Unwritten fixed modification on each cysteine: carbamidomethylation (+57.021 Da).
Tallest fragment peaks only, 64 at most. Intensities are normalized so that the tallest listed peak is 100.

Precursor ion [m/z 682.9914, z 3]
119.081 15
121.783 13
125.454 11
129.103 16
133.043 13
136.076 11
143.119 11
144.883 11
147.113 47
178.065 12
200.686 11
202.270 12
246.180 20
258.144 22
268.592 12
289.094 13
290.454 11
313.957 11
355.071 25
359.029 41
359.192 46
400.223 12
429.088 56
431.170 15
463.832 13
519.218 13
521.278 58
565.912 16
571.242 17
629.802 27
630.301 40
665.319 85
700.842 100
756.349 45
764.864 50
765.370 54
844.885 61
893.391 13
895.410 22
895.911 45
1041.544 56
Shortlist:
  SGLTCQAAGCPPGRVCEVK (prob. 0.99)
Precursor error: +3.8 ppm | Share of listed intensity explained: 72% | Cleavages seen: 9 of 18 | Protein match: IgGFc-binding protein (FCGBP, Q9Y6R7) | Location: 5204-5222 | Species: Homo sapiens | Measured neutral mass: 2045.952 Da
What each peak is: 147.113 y1, 246.180 y2, 1041.544 y9, 521.278 y9++, 629.802 y11++, 665.319 y12++, 700.842 y13++, 764.864 y14++, 844.885 y15++, 895.410 y16++, 258.144 b3, 359.192 b4, 519.218 b5, 129.103 y1-H2O, 756.349 y14-NH3++, 289.094 int CQ, 431.170 int CQAA, 133.043 Imm-C(cam), 630.301 y11++ isotope, 765.370 y14++ isotope, 895.911 y16++ isotope

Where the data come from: Sample species: Homo sapiens. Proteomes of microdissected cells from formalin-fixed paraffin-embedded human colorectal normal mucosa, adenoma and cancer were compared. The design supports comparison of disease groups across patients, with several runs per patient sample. Experimental condition: material: colorectal tissue, microdissected cells (FFPE); clinical group: normal mucosa. Ions fragmented via HCD.